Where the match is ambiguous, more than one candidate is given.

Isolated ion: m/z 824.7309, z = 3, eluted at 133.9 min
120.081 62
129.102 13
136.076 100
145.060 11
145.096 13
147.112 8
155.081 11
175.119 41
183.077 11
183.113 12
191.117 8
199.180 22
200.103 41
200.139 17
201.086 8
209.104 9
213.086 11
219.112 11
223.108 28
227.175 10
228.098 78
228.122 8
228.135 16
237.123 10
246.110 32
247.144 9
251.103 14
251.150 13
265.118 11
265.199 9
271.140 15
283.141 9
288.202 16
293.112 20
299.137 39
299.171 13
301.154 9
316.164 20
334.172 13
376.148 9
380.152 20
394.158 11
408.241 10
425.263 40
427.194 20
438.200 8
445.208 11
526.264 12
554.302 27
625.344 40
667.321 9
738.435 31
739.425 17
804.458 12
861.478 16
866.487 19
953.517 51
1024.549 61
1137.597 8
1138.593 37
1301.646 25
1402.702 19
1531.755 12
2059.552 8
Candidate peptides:
1) SGTAQVFSYETYNASQLAEHLR	0.99
Molecular formula: C108H162N30O37
Calculated monoisotopic mass: 2471.1717 Da
Precursor error: -0.3 ppm
Matched intensity: 75%
Backbone bonds with an ion: 16 of 21
Species: Proteus mirabilis
Order not fixed by the main ion series: S1-G2, A4-Q5, V6-Y9
Matched peaks:
120.081 → imm. F
136.076 → imm. Y
145.060 → b(2)
175.119 → y(1)
183.077 → int. AE-H2O
200.103 → int. AQ
200.139 → int. QV-CO
201.086 → int. AE
223.108 → int. SY-CO
228.098 → b(3)-H2O
228.135 → int. QV
237.123 → int. TY-CO
246.110 → b(3)
247.144 → int. VF
251.103 → int. SY
251.150 → int. HL
265.118 → int. TY
288.202 → y(2)
293.112 → int. YE
299.137 → b(4)-H2O
299.171 → int. AQV
408.241 → y(3)-NH3
425.263 → y(3)
427.194 → b(5)-H2O
445.208 → b(5)
526.264 → b(6)-H2O
554.302 → y(4)
625.344 → y(5)
738.435 → y(6)
866.487 → y(7)
953.517 → y(8)
1024.549 → y(9)
1138.593 → y(10)
1301.646 → y(11)
1402.702 → y(12)
1531.755 → y(13)

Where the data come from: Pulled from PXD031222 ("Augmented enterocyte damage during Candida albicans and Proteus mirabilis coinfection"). The study's record names Candida albicans and Proteus mirabilis HI4320. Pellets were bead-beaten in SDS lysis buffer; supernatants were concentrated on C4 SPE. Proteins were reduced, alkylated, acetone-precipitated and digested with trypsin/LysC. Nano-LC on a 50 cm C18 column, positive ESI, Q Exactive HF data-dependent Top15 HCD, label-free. Sample conditions: strain: HI4320; medium: KBM cell culture medium; treatment: none (unconditioned medium); time: 5 h. The proteins underwent trypsin digestion. These spectra were measured on Q Exactive HF.